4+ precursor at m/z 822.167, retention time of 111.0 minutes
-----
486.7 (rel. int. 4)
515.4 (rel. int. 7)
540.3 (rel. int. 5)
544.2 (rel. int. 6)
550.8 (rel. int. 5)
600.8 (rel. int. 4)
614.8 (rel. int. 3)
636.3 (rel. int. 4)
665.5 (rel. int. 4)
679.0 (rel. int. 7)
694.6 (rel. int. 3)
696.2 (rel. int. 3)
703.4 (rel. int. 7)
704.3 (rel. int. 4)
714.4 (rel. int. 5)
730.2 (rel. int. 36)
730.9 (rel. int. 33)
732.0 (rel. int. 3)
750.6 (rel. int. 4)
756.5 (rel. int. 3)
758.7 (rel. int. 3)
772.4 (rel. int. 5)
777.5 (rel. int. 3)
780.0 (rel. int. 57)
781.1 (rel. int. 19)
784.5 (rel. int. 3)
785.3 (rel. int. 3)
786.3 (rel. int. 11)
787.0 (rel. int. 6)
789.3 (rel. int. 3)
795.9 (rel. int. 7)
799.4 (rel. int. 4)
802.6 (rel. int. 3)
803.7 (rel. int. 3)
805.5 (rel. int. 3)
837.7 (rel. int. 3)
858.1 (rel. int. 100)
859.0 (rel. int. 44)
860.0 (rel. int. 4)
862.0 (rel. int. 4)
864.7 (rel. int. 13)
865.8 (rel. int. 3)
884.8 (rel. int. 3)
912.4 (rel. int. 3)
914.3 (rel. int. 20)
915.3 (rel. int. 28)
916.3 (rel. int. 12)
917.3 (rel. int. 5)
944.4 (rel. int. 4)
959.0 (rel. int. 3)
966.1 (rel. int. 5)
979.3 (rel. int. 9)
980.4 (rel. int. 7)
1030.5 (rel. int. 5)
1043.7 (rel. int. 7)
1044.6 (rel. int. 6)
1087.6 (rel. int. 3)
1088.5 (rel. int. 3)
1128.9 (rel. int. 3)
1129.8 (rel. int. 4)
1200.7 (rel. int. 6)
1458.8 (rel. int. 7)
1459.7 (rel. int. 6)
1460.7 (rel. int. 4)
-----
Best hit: IAQVQYLVDGLEEIGVVCQQAGGHAAFVDAGK
Assignment confidence: very high, 99%
Not ruled out: none found
Formula: C145H229N39O46S
Share of listed intensity explained: 55%
Cleavages seen: 12 of 31
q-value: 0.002
Precursor neutral mass: 3284.639 Da
Order taken from the database: I1-Q5, L7-D9, G15-V16, V17-Q19, Q20-G23, H24-A26, F27-K32
Interpreted peaks: 540.3 b5, 614.8 y13++, 636.3 y6, 703.4 b6, 704.3 b6 isotope, 730.2 b13++ or y15++, 780.0 y16++, 786.3 b14++, 799.4 b7-NH3, 858.1 y18++, 864.7 b16++, 914.3 b17++ or y19++, 915.3 y9, 916.3 y9 isotope, 979.3 y20++, 1030.5 b9, 1087.6 b10, 1200.7 b11, 1458.8 b13

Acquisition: Proteins were proteolysed with trypsin. Note that the data were acquired on LTQ Orbitrap Elite with CID fragmentation. MS2 resolution: low (0.5 m/z tolerance).